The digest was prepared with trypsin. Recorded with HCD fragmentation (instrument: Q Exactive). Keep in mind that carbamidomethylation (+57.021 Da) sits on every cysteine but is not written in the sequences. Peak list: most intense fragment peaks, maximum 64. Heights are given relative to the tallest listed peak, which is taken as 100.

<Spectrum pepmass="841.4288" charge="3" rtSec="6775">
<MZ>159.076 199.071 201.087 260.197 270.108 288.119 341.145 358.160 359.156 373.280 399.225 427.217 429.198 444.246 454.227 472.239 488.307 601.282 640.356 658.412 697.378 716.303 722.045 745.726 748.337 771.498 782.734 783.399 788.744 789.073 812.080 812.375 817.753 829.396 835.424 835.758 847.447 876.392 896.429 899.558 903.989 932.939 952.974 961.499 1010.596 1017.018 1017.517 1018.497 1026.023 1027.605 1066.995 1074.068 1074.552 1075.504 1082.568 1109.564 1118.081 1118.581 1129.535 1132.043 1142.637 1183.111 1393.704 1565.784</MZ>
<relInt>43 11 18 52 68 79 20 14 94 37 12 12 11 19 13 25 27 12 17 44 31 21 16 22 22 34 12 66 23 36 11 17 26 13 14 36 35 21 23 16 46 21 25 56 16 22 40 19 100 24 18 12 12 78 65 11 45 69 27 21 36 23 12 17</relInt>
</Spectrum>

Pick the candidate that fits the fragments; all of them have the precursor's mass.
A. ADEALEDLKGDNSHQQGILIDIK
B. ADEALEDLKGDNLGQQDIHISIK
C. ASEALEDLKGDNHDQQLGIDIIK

Answer: C
The number of matched b and y ions is 10 for A, 2 for B and 32 for C.

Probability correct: 99%
Fragment matches:
y18++: 1026.023
b4: 359.156
b3: 288.119
b20++: 1075.504
y20++ iso1: 1118.581
b3-H2O: 270.108
y14++: 783.399
y19++: 1082.568
y17++: 961.499
y2: 260.197
y16++: 903.989
y20++: 1118.081
y6: 658.412
b2: 159.076
y18-NH3++: 1017.517
y3: 373.280
y21+++ iso1: 789.073
y10: 1142.637
p-NH3+++: 835.758
y15++: 847.447
y7: 771.498
y12++: 697.378
b11: 1129.535
y4: 488.307
y22+++: 817.753
b5: 472.239
y9: 1027.605
y21+++: 788.744
y18-H2O++: 1017.018
y20+++: 745.726
b14++: 748.337
b17++: 932.939
b16++: 876.392
b21++: 1132.043
b7: 716.303
b4-H2O: 341.145
a5: 444.246
int EA: 201.087
b20-NH3++: 1066.995
y11++: 640.356
y14: 1565.784
b15++: 812.375
y8: 899.558
y9-NH3: 1010.596
int LED: 358.160
p-H2O+++: 835.424
b8: 829.396
b5-H2O: 454.227
b6: 601.282
int LGID: 399.225
int ALED: 429.198
y20-NH3++: 1109.564